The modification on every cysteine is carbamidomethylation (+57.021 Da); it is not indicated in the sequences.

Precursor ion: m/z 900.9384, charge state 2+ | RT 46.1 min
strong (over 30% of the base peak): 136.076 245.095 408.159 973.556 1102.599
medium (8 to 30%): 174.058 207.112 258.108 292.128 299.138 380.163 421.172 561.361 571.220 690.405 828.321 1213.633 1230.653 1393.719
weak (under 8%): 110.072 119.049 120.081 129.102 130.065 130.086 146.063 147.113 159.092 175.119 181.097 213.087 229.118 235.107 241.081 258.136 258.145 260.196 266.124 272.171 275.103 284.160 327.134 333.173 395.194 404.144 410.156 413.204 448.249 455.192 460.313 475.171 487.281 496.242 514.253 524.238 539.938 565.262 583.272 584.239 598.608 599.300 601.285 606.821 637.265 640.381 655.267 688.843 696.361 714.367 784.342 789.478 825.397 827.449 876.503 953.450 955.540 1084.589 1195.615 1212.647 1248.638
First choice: (+42.01)-MAYYQEPSVETSIIK, probability 99%
Backbone bonds with an ion: 13 of 14
Protein match: Calpain-13 (CAPN13, Q6MZZ7)
Protein positions: 1-15
Organism: Homo sapiens
Residues the ladder does not order: S12-I13
Fragment assignments:
y9 973.56
Y immonium 136.08
b3 408.16
b2 245.10
y10 1102.60
a3 380.16
YQ internal 292.13
y11-NH3 1213.63
y11 1230.65
b1 174.06
y12 1393.72
YQE internal 421.17
QE internal 258.11
y6 690.41
AY-CO internal 207.11
b4 571.22
y5 561.36
b6 828.32
YY-CO internal 299.14
YYQ internal 455.19
EPSV internal 413.20
y2 260.20
y1 147.11
y10-H2O 1084.59
y4 460.31
AY internal 235.11
YY internal 327.13
y9-H2O 955.54
y11-H2O 1212.65
PSVETS internal 601.29
y1-H2O 129.10
YYQE internal 584.24
y7 789.48
y8 876.50
y9++ 487.28
y1-NH3 130.09
y11-H2O++ 606.82
a1 146.06
y12-NH3++ 688.84
VE internal 229.12
PSVET internal 514.25
PSV internal 284.16

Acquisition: Source species: Homo sapiens. Proteolysis: trypsin. The fragments were produced by HCD.